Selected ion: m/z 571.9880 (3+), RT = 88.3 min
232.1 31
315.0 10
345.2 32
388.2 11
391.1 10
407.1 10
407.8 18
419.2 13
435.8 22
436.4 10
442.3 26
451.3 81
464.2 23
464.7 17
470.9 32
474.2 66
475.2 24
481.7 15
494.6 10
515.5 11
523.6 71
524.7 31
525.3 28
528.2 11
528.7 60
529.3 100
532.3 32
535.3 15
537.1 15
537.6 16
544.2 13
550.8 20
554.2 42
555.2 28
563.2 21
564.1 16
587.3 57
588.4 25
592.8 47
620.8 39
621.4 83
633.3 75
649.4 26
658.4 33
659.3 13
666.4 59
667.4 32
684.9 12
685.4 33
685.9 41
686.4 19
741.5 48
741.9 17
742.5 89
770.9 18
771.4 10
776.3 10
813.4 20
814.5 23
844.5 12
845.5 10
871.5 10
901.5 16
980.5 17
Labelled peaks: 232.1 = y2+ +GR, 345.2 = y3+ +L, 474.2 = y4+ +E, 587.3 = y5+ +L, 658.4 = y6+ +A, 844.5 = y8+ +GE, 901.5 = y9+ +G, 451.3 = y9++, 666.4 = b3+ +(+304.21)-YVV, 813.4 = b4+ +F, 464.2 = b6++ +GG, 528.7 = b7++ +E, 620.8 = b9++ +AL, 685.9 = b10++ +E, 741.9 = b11++ +L, 770.9 = b12++ +G, 475.2 = y4+ isotope, 588.4 = y5+ isotope, 659.3 = y6+ isotope, 667.4 = b3+ isotope
What it could be:
- (+304.21)-YVVFGGEALELGR, 0.99
Elemental formula: C73[13C]7H125N17[15N]2O22
Theoretical neutral mass: 1712.9422 Da
Precursor error: -0.0 ppm
Matched intensity: 37%
Bonds covered: 10 of 12
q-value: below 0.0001
Source protein: Siderophore biosynthesis non-ribosomal peptide synthetase modules (KY5_3423, A0A291Q9R1)
Position in protein: 1816-1828
Taxon: Streptomyces formicae
Order taken from the database: Y1-V3

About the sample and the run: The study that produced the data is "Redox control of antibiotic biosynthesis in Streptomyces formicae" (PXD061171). Species of origin: Streptomyces formicae. Recorded for this sample: material: whole-cell biomass; medium: SFM agar; time: 5 days growth. The digesting enzyme was trypsin. The mass spectrometer used was Orbitrap Eclipse, with CID as the fragmentation method. MS2 resolution: low (0.5 m/z tolerance).